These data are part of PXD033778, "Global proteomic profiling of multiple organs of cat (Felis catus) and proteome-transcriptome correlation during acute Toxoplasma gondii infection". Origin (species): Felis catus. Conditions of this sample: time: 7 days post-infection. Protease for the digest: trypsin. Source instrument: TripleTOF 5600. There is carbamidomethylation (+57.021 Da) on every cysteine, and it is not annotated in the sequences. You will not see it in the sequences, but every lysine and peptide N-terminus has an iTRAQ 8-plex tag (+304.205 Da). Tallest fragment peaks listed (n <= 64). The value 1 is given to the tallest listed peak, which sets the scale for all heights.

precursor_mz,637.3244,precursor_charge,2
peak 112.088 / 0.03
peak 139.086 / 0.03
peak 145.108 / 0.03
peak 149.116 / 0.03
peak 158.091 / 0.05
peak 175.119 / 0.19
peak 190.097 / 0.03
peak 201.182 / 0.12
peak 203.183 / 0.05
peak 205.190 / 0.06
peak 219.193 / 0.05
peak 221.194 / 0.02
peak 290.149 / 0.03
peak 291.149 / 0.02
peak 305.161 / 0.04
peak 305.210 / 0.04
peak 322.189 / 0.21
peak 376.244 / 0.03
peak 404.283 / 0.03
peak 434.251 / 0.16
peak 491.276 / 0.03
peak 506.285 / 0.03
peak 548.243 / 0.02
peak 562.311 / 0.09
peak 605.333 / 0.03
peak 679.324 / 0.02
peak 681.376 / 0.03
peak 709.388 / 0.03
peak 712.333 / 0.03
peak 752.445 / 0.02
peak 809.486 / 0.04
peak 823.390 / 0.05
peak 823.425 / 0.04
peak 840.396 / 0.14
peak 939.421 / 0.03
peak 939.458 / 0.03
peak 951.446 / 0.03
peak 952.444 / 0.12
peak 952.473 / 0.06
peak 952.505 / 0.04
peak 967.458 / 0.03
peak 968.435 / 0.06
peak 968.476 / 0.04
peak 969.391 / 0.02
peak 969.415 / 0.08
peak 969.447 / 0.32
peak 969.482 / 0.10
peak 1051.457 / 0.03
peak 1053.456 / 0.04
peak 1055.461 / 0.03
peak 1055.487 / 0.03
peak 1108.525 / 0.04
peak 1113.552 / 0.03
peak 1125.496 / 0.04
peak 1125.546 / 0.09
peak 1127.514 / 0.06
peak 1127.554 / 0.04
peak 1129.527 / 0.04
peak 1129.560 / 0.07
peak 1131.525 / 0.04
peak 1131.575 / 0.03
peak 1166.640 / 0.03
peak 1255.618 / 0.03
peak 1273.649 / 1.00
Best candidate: EQFNEFR - 0.99
Mods: only the fixed ones
Chemical formula: C50[13C]7H84N15[15N]O17
Mass error: -4.9 ppm
Matched intensity: 48%
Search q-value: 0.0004
From protein: EF-hand domain-containing protein (RCN1, A0ABI7XJI8)
Location: 250-256
Precursor neutral mass: 1272.634 Da
Order taken from the database: none
Peak annotations:
peak 112.088 / 0.03 <imm(R-NH3)>
peak 139.086 / 0.03 <n/a>
peak 145.108 / 0.03 <n/a>
peak 149.116 / 0.03 <n/a>
peak 158.091 / 0.05 <y1-NH3>
peak 175.119 / 0.19 <y1>
peak 190.097 / 0.03 <n/a>
peak 201.182 / 0.12 <n/a>
peak 203.183 / 0.05 <n/a>
peak 205.190 / 0.06 <n/a>
peak 219.193 / 0.05 <n/a>
peak 221.194 / 0.02 <n/a>
peak 290.149 / 0.03 <n/a>
peak 291.149 / 0.02 <n/a>
peak 305.161 / 0.04 <y2-NH3>
peak 305.210 / 0.04 <intact tag>
peak 322.189 / 0.21 <y2>
peak 376.244 / 0.03 <n/a>
peak 404.283 / 0.03 <n/a>
peak 434.251 / 0.16 <b1>
peak 491.276 / 0.03 <n/a>
peak 506.285 / 0.03 <n/a>
peak 548.243 / 0.02 <y4-NH3>
peak 562.311 / 0.09 <b2>
peak 605.333 / 0.03 <n/a>
peak 679.324 / 0.02 <n/a>
peak 681.376 / 0.03 <a3>
peak 709.388 / 0.03 <b3>
peak 712.333 / 0.03 <y5>
peak 752.445 / 0.02 <n/a>
peak 809.486 / 0.04 <n/a>
peak 823.390 / 0.05 <n/a>
peak 823.425 / 0.04 <b4>
peak 840.396 / 0.14 <y6>
peak 939.421 / 0.03 <n/a>
peak 939.458 / 0.03 <n/a>
peak 951.446 / 0.03 <n/a>
peak 952.444 / 0.12 <n/a>
peak 952.473 / 0.06 <b5>
peak 952.505 / 0.04 <n/a>
peak 967.458 / 0.03 <n/a>
peak 968.435 / 0.06 <n/a>
peak 968.476 / 0.04 <n/a>
peak 969.391 / 0.02 <n/a>
peak 969.415 / 0.08 <n/a>
peak 969.447 / 0.32 <n/a>
peak 969.482 / 0.10 <n/a>
peak 1051.457 / 0.03 <n/a>
peak 1053.456 / 0.04 <n/a>
peak 1055.461 / 0.03 <n/a>
peak 1055.487 / 0.03 <n/a>
peak 1108.525 / 0.04 <n/a>
peak 1113.552 / 0.03 <n/a>
peak 1125.496 / 0.04 <n/a>
peak 1125.546 / 0.09 <n/a>
peak 1127.514 / 0.06 <n/a>
peak 1127.554 / 0.04 <n/a>
peak 1129.527 / 0.04 <n/a>
peak 1129.560 / 0.07 <n/a>
peak 1131.525 / 0.04 <n/a>
peak 1131.575 / 0.03 <n/a>
peak 1166.640 / 0.03 <n/a>
peak 1255.618 / 0.03 <n/a>
peak 1273.649 / 1.00 <parent>